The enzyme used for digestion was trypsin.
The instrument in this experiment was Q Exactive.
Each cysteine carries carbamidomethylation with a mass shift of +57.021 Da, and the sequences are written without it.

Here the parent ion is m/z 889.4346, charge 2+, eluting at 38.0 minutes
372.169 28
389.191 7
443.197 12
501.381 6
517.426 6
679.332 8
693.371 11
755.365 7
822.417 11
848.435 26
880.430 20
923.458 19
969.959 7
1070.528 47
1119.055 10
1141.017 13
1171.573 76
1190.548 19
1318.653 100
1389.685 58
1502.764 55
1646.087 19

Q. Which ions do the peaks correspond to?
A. b3 = 389.191, b4-NH3 = 443.197, y6 = 693.371, y7 = 822.417, prec-H2O++ = 880.430, y8 = 923.458, y9 = 1070.528, y10 = 1171.573, y11 = 1318.653, y12 = 1389.685, y13 = 1502.764

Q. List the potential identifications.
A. QM[Oxidation]LAFTFTEQGSFVR - firm